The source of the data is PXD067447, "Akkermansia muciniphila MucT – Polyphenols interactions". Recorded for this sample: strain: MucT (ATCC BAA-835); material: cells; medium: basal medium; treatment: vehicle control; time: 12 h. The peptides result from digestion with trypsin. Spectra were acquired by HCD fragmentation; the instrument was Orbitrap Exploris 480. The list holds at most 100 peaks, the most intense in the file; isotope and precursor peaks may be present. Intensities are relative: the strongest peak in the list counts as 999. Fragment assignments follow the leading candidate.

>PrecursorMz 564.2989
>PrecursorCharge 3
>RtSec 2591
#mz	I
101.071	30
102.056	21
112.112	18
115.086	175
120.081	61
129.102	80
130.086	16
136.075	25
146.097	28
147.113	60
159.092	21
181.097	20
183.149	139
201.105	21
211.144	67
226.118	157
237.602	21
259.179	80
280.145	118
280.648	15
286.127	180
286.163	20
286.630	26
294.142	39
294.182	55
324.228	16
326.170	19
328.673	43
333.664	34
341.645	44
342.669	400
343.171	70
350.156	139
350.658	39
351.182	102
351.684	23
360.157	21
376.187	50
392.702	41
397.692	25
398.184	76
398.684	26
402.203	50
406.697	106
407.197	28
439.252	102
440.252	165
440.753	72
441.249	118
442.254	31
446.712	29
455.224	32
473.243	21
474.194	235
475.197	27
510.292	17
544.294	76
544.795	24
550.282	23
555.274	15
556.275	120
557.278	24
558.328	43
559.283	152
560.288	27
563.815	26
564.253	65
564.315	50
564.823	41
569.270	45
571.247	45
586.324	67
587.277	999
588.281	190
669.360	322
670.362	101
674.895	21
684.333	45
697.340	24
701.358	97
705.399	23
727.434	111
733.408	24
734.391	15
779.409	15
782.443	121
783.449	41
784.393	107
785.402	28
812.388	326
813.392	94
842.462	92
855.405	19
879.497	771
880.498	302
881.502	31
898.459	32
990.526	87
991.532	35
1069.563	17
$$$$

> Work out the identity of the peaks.
147.113 y1 +K | 294.182 y2 +F | 441.249 y3 +F | 556.275 y4 +D | 669.360 y5 +L | 782.443 y6 +I | 879.497 y7 +P | 440.252 y7 2+ | 474.194 b4 | 237.602 b4 2+ | 587.277 b5 +L | 294.142 b5 2+ | 684.333 b6 +P | 342.669 b6 2+ | 812.388 b7 +Q | 406.697 b7 2+ | 455.224 b8 2+ +P | 129.102 y1-H2O | 130.086 y1-NH3 | 990.526 y8-NH3 | 544.294 y9-NH3 2+ | 569.270 b5-H2O | 333.664 b6-H2O 2+ | 397.692 b7-H2O 2+ | 398.184 b7-NH3 2+ | 446.712 b8-NH3 2+ | 559.283 a5 | 784.393 a7 | 183.149 internal-LP-CO | 211.144 internal-LP | 226.118 internal-PQ | 324.228 internal-PIL | 326.170 internal-DLP | 376.187 internal-LDF | 439.252 internal-PILD | 586.324 internal-PILDF | 101.071 Q immonium | 120.081 F immonium | 343.171 b6 2+ isotope | 398.684 b7-NH3 2+ isotope | 407.197 b7 2+ isotope | 440.753 y7 2+ isotope | 442.254 y3 isotope | 475.197 b4 isotope | 544.795 y9-NH3 2+ isotope | 557.278 y4 isotope | 560.288 a5 isotope | 588.281 b5 isotope | 670.362 y5 isotope | 783.449 y6 isotope | 785.402 a7 isotope | 813.392 b7 isotope | 880.498 y7 isotope | 881.502 y7 2nd isotope | 991.532 y8-NH3 isotope

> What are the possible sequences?
SDRDLPQPILDFFK - 99%

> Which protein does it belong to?
Citrate synthase (Amuc_1572, B2ULK6), residues 79 to 92.

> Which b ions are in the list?
b4, b5, b6, b7 and b8.